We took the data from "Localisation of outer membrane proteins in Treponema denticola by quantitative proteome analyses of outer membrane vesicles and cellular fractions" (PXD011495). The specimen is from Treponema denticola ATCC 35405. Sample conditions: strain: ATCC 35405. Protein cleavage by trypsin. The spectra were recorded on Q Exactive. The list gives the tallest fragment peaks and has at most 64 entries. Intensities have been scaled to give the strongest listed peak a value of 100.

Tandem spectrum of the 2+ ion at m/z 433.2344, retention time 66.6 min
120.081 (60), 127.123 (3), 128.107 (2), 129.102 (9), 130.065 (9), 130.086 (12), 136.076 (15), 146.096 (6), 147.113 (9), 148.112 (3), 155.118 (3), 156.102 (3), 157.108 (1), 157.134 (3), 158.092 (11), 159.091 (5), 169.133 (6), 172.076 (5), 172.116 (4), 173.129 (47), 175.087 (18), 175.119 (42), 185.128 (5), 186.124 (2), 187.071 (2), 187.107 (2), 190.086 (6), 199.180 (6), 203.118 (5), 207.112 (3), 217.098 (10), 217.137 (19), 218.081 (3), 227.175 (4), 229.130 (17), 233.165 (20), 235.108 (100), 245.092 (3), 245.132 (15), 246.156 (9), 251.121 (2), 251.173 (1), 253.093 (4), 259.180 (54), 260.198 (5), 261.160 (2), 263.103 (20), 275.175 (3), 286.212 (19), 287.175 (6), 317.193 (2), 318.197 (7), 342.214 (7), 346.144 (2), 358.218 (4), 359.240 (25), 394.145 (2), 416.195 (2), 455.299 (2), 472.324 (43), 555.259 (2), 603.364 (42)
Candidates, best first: {"DFMIIAR": "99%"}
Chemical formula: C39H64N10O10S
Precursor mass error: +1.7 ppm
Share of listed intensity explained: 57%
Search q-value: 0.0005
Source protein: phosphoenolpyruvate mutase (TDE_1413, Q73MU4)
Organism: Treponema denticola
Order not fixed by the main ion series: D1-F2
Fragment matches: 175.119 -> y1 | 246.156 -> y2 | 359.240 -> y3 | 472.324 -> y4 | 603.364 -> y5 | 263.103 -> b2 | 394.145 -> b3 | 157.108 -> y1-H2O | 158.092 -> y1-NH3 | 229.130 -> y2-NH3 | 342.214 -> y3-NH3 | 455.299 -> y4-NH3 | 245.092 -> b2-H2O | 235.108 -> a2 | 157.134 -> internal IA-CO | 185.128 -> internal IA | 199.180 -> internal II-CO | 217.137 -> internal MI-CO | 227.175 -> internal II | 245.132 -> internal MI | 358.218 -> internal MII | 120.081 -> F immonium